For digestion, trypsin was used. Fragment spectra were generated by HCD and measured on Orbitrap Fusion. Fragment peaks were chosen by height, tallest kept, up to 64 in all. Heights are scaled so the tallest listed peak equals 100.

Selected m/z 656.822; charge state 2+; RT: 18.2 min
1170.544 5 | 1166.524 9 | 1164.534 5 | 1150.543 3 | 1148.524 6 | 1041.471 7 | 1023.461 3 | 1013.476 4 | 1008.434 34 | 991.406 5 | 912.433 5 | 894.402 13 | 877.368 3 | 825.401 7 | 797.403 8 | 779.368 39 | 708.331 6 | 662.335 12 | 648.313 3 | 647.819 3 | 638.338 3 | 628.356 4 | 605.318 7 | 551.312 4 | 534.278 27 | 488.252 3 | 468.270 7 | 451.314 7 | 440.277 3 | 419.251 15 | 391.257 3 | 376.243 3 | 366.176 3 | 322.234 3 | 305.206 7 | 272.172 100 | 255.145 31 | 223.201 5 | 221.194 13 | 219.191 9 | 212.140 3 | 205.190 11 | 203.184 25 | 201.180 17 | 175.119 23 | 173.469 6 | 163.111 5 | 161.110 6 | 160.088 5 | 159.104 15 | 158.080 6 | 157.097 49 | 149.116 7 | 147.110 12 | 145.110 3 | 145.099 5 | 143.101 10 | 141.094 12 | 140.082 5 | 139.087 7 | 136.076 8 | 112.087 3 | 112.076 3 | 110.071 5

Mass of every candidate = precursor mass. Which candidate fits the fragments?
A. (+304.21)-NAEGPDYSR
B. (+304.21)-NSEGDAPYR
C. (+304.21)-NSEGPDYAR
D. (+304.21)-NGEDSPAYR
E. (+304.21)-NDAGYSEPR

Option E. Matches among the b and y ions: 3 for A, 3 for B, 3 for C, 5 for D and 13 for E.

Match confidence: very strong, 99%
Ion assignments: 272.17 y2 | 779.37 y7 | 255.15 y2-NH3 | 534.28 b2 | 175.12 y1 | 419.25 b1 | 894.40 y8 | 662.34 b4 | 136.08 imm(Y) | 797.40 a5 | 1041.47 b7 | 605.32 b3 | 825.40 b5 | 708.33 y6 | 912.43 b6 | 1013.48 a7 | 1023.46 b7-H2O | 112.09 imm(R-NH3) | 648.31 prec-NH3++ | 877.37 y8-NH3 | 488.25 y4 | 647.82 prec-H2O++ | 391.26 a1